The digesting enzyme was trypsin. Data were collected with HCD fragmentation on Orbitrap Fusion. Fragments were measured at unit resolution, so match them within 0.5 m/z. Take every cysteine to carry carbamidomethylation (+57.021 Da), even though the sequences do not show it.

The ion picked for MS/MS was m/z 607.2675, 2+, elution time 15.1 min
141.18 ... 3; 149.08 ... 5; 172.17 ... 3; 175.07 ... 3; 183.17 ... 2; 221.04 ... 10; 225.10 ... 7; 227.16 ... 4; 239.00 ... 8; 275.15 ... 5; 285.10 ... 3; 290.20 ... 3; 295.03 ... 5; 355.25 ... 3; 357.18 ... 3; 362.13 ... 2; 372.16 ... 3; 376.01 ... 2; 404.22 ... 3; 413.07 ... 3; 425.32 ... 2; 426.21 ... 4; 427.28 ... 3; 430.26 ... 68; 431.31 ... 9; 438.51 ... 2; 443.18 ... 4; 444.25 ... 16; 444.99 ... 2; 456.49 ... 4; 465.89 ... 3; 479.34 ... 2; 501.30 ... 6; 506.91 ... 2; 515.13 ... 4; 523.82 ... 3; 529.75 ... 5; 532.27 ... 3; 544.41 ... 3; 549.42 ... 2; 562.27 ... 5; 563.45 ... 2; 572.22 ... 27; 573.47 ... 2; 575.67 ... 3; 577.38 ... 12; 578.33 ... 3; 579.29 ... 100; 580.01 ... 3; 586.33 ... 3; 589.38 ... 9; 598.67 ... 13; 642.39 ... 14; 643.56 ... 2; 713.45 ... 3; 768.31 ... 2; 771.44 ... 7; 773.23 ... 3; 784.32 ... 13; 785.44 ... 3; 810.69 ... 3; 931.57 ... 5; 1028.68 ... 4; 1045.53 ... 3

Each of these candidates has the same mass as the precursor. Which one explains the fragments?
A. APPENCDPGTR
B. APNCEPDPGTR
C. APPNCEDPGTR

Pick B, APNCEPDPGTR. Matching b and y ions: 5 for A, 10 for B and 5 for C.

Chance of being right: 0.99
Matched peaks:
141.18  a2
175.07  y1
426.21  b4-NH3
430.26  y4
431.31  y4 isotope
443.18  b4
572.22  b5
642.39  y6
643.56  y6 isotope
771.44  y7
784.32  b7
785.44  b7 isotope
1045.53  y9